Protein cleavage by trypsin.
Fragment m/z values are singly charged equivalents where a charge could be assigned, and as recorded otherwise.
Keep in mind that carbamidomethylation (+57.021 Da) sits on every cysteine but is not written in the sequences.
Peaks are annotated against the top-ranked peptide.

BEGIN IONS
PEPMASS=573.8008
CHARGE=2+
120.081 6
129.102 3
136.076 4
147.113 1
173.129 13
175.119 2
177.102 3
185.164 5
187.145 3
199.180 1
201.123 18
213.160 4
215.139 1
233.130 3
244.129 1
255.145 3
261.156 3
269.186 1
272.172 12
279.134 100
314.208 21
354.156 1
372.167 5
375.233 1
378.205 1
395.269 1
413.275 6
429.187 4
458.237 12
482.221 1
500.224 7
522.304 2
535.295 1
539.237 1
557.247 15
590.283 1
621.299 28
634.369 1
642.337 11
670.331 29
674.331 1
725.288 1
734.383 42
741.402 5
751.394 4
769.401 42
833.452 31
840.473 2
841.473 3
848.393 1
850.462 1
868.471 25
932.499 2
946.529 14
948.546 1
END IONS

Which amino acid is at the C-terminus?
It is tyrosine (Y).

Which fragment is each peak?
120.081 (imm. F), 136.076 (imm. Y), 185.164 (int IV-CO), 213.160 (int IV), 279.134 (y2), 354.156 (b3-H2O), 372.167 (b3), 378.205 (y3), 429.187 (b4), 500.224 (b5), 539.237 (b6-H2O), 557.247 (b6), 642.337 (a7), 670.331 (b7), 741.402 (a8), 751.394 (b8-H2O), 769.401 (b8), 840.473 (a9), 850.462 (b9-H2O), 868.471 (b9)

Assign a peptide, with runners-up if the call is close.
1. SFHGAGIVVPY [almost certain]

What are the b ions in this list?
b3, b4, b5, b6, b7, b8 and b9.

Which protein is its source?
Histone PARylation factor 1 (LOC118263445, A0A9R0CW97, Spodoptera frugiperda), residues 299 to 309 (other genes whose proteins hold it: 2).